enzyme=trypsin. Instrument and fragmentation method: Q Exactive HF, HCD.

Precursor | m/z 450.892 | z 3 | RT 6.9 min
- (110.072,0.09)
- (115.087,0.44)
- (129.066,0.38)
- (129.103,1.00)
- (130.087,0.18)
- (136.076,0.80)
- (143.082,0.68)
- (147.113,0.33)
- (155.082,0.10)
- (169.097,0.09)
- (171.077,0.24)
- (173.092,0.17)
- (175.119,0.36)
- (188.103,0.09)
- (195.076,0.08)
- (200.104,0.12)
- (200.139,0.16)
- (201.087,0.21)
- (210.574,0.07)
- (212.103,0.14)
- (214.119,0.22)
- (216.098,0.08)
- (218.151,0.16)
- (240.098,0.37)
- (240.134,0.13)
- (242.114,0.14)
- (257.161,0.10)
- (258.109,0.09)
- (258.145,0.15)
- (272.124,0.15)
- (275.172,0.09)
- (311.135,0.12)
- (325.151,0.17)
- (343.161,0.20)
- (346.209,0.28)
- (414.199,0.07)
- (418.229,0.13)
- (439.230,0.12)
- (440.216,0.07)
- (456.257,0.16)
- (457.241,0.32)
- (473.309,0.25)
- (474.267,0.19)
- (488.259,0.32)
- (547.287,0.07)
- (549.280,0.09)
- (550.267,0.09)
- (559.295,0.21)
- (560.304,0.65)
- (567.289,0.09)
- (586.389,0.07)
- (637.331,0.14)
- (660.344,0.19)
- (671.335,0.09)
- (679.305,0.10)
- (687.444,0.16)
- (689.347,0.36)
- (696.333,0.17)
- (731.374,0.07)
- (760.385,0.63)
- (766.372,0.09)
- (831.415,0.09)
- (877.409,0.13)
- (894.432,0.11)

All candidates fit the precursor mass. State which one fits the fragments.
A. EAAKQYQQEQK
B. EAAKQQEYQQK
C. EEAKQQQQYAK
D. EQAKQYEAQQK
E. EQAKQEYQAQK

It's E: EQAKQEYQAQK.

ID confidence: 0.99
Interpreted peaks:
  129.103 y1-H2O
  136.076 Imm-Y
  240.098 b2-H2O
  147.113 y1
  457.241 b4
  346.209 y3
  474.267 y4
  130.087 y1-NH3
  696.333 b6-H2O
  456.257 y4-H2O
  258.145 y2-NH3
  637.331 y5
  877.409 b7
  311.135 b3-H2O
  439.230 b4-H2O
  894.432 y7
  257.161 y2-H2O
  275.172 y2
  567.289 b5-H2O
  258.109 b2
  766.372 y6
  547.287 y9(2+)
  440.216 b4-NH3